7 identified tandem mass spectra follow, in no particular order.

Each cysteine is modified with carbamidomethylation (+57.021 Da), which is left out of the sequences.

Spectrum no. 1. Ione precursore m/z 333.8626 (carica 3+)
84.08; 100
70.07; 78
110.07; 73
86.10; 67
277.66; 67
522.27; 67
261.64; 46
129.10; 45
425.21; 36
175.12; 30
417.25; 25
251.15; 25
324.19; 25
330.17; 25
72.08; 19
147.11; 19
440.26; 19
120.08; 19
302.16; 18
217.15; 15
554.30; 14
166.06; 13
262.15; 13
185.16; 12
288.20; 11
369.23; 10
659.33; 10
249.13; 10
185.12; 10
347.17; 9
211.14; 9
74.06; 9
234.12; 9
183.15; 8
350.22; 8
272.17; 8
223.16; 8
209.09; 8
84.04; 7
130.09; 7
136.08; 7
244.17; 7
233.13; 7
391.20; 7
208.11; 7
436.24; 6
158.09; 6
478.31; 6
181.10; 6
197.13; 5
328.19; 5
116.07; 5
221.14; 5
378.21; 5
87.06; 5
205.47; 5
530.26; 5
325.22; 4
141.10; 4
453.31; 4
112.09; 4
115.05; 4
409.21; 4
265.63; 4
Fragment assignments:
  175.12 y1+ +R
  425.21 y3+ +YS
  522.27 y4+ +P
  261.64 y4++
  659.33 y5+ +H
  330.17 y5++
  436.24 y7++ +VI
  478.31 b4+
  158.09 y1-NH3+
  211.14 b2-NH3+
  328.19 precursor-NH3+++
  223.16 int(IH-CO)
  251.15 int(IH)
  350.22 int(VIH)
  70.07 imm. P
  72.08 imm. V
  84.08 imm. K-NH3
  86.10 imm. L/I
  110.07 imm. H
  112.09 imm. R-NH3
  136.08 imm. Y
Likeliest peptide: KVIHPYSR
Reliability: very high, 99%
PTMs: none
Precursor error: -0.2 ppm
Matched intensity: 56%
Bond coverage: 5 of 7
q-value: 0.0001
Species: Homo sapiens

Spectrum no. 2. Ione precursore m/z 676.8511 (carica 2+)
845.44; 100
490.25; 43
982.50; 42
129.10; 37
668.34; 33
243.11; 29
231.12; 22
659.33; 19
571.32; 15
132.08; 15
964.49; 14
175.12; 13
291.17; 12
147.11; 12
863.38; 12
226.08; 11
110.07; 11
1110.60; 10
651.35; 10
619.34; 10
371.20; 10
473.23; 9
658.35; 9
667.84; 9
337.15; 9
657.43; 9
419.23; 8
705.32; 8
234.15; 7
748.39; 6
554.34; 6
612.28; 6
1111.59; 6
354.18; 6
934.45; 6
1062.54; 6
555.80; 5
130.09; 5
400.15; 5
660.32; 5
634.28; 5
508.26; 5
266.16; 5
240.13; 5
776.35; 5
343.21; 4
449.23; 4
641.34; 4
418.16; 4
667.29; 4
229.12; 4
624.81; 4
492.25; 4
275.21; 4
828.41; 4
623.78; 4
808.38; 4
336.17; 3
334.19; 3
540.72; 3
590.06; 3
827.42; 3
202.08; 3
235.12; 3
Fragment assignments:
  147.11 y1+ +K
  234.15 y2+ +S
  291.17 y3+ +G
  419.23 y4+ +Q
  619.34 y6+ +SI
  748.39 y7+ +E
  845.44 y8+ +P
  982.50 y9+ +H
  1110.60 y10+ +K
  555.80 y10++
  243.11 b2+ +NQ
  371.20 b3+ +K
  508.26 b4+ +H
  1062.54 b9+
  129.10 y1-H2O+
  130.09 y1-NH3+
  827.42 y8-H2O+
  828.41 y8-NH3+
  964.49 y9-H2O+
  226.08 b2-NH3+
  354.18 b3-NH3+
  490.25 b4-H2O+
  343.21 a3+
  667.84 precursor-H2O++
  668.34 precursor-NH3++
  235.12 int(HP)
  266.16 int(KH)
  110.07 imm. H
Likeliest peptide: NQKHPESIQGSK
Reliability: very high, 99%
PTMs: none
Precursor error: +2.4 ppm
Matched intensity: 64%
Bond coverage: 9 of 11
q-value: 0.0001

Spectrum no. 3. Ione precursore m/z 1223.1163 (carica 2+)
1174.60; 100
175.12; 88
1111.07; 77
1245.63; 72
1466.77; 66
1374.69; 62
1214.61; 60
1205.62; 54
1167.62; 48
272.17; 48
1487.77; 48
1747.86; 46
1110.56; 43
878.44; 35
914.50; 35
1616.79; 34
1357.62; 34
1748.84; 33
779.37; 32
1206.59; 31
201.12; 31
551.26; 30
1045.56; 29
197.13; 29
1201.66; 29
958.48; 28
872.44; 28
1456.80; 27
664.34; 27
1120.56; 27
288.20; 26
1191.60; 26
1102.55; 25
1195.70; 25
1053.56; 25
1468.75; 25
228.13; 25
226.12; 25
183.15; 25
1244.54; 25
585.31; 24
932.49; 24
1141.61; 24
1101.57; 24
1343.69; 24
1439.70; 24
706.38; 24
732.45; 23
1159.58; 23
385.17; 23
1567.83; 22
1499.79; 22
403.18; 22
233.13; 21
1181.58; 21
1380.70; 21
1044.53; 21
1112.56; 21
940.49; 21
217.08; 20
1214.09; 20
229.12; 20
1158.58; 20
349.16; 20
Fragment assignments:
  706.38 y6+
  1174.60 y10+
  1245.63 y11+ +A
  1374.69 y12+ +E
  1487.77 y13+ +L
  1616.79 y14+ +E
  1747.86 y15+ +M
  585.31 b5+
  958.48 b8+ +IME
  1053.56 b9-H2O+
  1214.09 precursor-H2O++
  1214.61 precursor-NH3++
Likeliest peptide: LLWGDIMELEAPLEESESQKK
Reliability: high, 90%
PTMs: none
Precursor error: +1.5 ppm
Matched intensity: 26%
Bond coverage: 8 of 20
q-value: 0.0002
Species: Homo sapiens

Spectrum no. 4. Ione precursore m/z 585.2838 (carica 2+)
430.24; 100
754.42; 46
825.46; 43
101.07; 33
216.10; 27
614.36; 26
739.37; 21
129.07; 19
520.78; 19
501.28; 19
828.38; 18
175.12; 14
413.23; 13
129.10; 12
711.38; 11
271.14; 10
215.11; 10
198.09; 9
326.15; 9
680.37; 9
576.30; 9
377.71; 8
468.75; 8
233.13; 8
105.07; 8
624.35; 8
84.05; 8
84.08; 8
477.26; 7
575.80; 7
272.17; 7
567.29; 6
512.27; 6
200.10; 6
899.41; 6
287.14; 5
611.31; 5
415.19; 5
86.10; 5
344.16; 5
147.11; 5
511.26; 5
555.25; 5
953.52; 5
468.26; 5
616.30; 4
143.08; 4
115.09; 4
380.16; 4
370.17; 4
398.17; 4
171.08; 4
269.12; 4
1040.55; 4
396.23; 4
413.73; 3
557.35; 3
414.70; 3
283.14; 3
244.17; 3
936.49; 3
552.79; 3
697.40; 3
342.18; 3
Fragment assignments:
  175.12 y1+ +R
  272.17 y2+ +P
  828.38 y8+
  414.70 y8++
  899.41 y9+ +A
  143.08 b2+ +AA
  271.14 b3+ +Q
  342.18 b4+ +A
  115.09 a2+
  84.05 imm. E-H2O
  101.07 imm. Q
Likeliest peptide: AAQAPDGASEPR
Reliability: high, 90%
PTMs: none
Precursor error: +4.9 ppm
Matched intensity: 16%
Bond coverage: 5 of 11
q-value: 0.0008
Species: Homo sapiens

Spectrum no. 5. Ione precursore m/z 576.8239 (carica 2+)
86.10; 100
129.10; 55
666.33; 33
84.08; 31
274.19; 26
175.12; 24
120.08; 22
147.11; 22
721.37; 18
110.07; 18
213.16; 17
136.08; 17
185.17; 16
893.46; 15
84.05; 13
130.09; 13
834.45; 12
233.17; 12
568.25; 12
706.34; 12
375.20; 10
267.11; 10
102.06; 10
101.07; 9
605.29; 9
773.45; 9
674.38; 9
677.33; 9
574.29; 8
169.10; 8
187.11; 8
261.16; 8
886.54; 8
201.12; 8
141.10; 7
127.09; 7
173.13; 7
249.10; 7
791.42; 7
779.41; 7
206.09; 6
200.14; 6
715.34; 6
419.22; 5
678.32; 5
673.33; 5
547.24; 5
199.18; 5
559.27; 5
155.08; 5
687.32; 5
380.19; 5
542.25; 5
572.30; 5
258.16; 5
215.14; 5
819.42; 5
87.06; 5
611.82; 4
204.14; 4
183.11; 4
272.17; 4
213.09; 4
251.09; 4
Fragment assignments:
  175.12 y1+ +R
  674.38 y6+
  773.45 y7+ +V
  886.54 y8+ +L
  267.11 b2+ +EH
  380.19 b3+ +L
  249.10 b2-H2O+
  102.06 a1+
  84.05 imm. E-H2O
  86.10 imm. L/I
  110.07 imm. H
Likeliest peptide: EHLVLVETGR
Reliability: high, 90%
PTMs: none
Precursor error: +2.9 ppm
Matched intensity: 27%
Bond coverage: 4 of 9
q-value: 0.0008
Species: Homo sapiens

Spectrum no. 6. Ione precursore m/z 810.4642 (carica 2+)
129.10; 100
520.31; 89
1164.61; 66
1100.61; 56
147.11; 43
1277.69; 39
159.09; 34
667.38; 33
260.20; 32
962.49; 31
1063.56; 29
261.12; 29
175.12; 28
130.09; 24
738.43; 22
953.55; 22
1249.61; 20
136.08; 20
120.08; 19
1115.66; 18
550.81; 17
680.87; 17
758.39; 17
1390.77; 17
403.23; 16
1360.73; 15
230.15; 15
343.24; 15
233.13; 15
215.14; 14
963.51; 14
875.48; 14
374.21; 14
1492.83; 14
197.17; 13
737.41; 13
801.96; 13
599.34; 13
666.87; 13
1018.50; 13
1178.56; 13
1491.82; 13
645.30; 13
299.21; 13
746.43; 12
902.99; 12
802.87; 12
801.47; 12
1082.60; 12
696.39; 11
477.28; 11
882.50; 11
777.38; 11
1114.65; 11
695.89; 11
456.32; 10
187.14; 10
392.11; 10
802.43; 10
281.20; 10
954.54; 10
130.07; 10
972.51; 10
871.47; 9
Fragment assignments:
  147.11 y1+ +K
  260.20 y2+ +I
  520.31 y4+ +PY
  667.38 y5+ +F
  738.43 y6+ +A
  875.48 y7+ +H
  1063.56 y9+ +TS
  1164.61 y10+ +T
  1277.69 y11+ +L
  1390.77 y12+ +I
  695.89 y12++
  1491.82 y13+ +T
  230.15 b2+ +KT
  343.24 b3+ +I
  456.32 b4+ +L
  882.50 b8+
  953.55 b9+ +A
  477.28 b9++
  1100.61 b10+ +F
  550.81 b10++
  599.34 b11++ +P
  1360.73 b12+ +Y
  680.87 b12++
  737.41 b13++ +I
  129.10 y1-H2O+
  130.09 y1-NH3+
  1082.60 b10-H2O+
  801.96 precursor-NH3++
  187.14 int(TI-CO)
  215.14 int(TI)
  233.13 int(PY-CO)
  261.12 int(PY)
  374.21 int(PYI)
  120.08 imm. F
  136.08 imm. Y
  696.39 y12++ iso1
  1492.83 y13+ iso1
Likeliest peptide: KTILTTSHAFPYIK
Reliability: very high, 99%
PTMs: none
Precursor error: +3.4 ppm
Matched intensity: 70%
Bond coverage: 12 of 13
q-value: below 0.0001
Species: Homo sapiens

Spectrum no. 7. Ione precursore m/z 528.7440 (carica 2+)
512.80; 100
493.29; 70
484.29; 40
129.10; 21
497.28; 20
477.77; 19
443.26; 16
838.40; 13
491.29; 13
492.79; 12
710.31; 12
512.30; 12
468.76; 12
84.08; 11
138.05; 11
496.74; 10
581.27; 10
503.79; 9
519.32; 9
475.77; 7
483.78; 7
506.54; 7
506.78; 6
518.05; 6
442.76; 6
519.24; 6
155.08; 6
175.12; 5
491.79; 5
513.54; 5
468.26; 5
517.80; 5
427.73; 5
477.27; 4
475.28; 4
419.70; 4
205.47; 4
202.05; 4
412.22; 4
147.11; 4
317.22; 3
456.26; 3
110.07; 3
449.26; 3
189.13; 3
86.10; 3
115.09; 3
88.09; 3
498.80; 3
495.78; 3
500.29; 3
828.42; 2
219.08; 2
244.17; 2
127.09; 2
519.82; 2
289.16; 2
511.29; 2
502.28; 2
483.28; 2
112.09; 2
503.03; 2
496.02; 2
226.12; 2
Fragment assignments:
  175.12 y1+ +R
  289.16 y3+ +GG
  581.27 y5+ +YE
  710.31 y6+ +E
  838.40 y7+ +K
  419.70 y7++
  219.08 b2+ +AM[Oxidation]
  155.08 b2-CH4SO+
  412.22 b4-CH4SO+
  496.74 precursor-CH4SO++
  84.08 imm. K-NH3
  112.09 imm. R-NH3
Likeliest peptide: AM[Oxidation]KEYEGGR
Reliability: high, 90%
PTMs: oxidation on M2
Precursor error: +2.7 ppm
Matched intensity: 14%
Bond coverage: 5 of 8
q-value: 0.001
Species: Homo sapiens

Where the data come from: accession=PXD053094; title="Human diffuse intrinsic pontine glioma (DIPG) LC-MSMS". Derived from Homo sapiens. Recorded for this sample: material: anti-Flag immunoprecipitate from whole-cell lysate; extract: Flag affinity pull-down, SDS-PAGE gel bands. Protease for the digest: trypsin. MS instrument: Q Exactive HF | fragmentation: HCD.